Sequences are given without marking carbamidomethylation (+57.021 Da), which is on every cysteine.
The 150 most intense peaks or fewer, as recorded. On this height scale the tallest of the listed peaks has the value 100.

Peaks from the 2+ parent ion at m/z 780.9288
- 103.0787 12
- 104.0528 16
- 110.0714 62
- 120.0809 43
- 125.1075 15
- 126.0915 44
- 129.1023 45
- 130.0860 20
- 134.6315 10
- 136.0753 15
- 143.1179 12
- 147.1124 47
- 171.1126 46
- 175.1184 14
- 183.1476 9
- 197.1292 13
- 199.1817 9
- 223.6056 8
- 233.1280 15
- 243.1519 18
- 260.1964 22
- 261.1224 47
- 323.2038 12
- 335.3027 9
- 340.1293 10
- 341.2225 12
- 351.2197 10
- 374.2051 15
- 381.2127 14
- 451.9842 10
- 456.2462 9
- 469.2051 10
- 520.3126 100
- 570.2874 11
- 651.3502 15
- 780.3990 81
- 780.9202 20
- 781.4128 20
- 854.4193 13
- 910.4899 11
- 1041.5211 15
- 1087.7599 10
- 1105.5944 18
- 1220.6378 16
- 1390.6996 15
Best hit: (+42.01)-KAVDAGLNVMPYIK (confidence 0.80) / anything else (confidence 0.20)
Annotation: [(147.1124, "y_1"), (260.1964, "y_2"), (520.3126, "y_4"), (651.3502, "y_5"), (1105.5944, "y_10"), (1220.6378, "y_11"), (171.1126, "b_1"), (341.2225, "b_3"), (456.2462, "b_4"), (910.4899, "b_9"), (1041.5211, "b_10"), (129.1023, "y_1-H2O"), (130.0860, "y_1-NH3"), (323.2038, "b_3-H2O"), (143.1179, "a_1"), (780.9202, "p^2+"), (233.1280, "internal-PY-CO"), (261.1224, "internal-PY"), (374.2051, "internal-PYI"), (104.0528, "imm(M)"), (136.0753, "imm(Y)")]

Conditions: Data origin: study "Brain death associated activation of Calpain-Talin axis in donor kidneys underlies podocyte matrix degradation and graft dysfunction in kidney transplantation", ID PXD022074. In terms of species, the sample is from Homo sapiens. The digest was prepared with trypsin. The peptides were measured on Q Exactive HF.